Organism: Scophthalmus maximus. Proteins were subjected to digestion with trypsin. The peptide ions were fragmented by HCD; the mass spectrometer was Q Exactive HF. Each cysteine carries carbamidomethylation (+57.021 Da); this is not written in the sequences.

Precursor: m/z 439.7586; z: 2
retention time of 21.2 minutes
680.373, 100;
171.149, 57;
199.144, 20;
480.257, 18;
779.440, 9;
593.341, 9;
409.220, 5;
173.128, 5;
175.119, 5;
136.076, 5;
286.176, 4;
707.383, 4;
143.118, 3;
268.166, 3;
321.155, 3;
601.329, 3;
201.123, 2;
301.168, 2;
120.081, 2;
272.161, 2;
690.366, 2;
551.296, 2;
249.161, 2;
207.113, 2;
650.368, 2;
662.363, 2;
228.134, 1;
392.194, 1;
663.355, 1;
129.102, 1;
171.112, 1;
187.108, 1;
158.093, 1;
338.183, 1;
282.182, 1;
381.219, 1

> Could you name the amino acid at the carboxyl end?
The residue is arginine (R).

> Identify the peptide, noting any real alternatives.
VVSLAAYR
P(correct): 0.99

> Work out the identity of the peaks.
immonium Y 136.076; y1-NH3 158.093; a2 171.149; int(SL-CO) 173.128; y1 175.119; int(VS) 187.108; b2 199.144; int(SL) 201.123; b3-H2O 268.166; int(SLA) 272.161; b3 286.176; y2-NH3 321.155; y2 338.183; y7-H2O^2 381.219; y3-NH3 392.194; y3 409.220; y4 480.257; y5 593.341; y6-H2O 662.363; y6 680.373; y7 779.440